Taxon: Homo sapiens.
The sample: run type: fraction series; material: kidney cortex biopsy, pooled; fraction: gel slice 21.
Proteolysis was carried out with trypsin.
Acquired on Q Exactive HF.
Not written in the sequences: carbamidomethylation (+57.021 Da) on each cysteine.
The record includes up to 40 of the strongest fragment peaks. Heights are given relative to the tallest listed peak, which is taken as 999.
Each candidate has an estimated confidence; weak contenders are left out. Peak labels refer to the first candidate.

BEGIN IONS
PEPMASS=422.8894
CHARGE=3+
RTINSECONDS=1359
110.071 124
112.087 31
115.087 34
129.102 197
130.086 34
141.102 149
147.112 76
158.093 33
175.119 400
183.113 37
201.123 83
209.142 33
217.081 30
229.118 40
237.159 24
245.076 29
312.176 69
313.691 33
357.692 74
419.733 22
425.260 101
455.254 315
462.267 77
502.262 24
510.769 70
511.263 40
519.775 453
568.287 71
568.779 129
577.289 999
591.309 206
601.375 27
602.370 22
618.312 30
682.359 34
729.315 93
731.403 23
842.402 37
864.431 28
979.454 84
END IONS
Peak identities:
175.119,y1
312.176,y2
425.260,y3
682.359,y5
419.733,y6^2
455.254,y7^2
519.775,y8^2
577.289,y9^2
229.118,b2
842.402,b7
158.093,y1-NH3
510.769,y8-H2O^2
511.263,y8-NH3^2
568.287,y9-H2O^2
568.779,y9-NH3^2
201.123,a2
217.081,internal DE-CO
245.076,internal DE
110.071,Imm-H
112.087,Imm-R-NH3
Hits:
* IDEARQELHR, 99%
Mods: none
Chemical formula: C52H87N19O18
Calculated mass: 1265.6476 Da
Intensity explained: 70%
Cleavages seen: 8 of 9
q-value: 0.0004
From protein: ADP-ribosylation factor 6 (ARF6, P62330)
Residues: 96-105
Organism: Homo sapiens
Precursor neutral mass: 1265.646 Da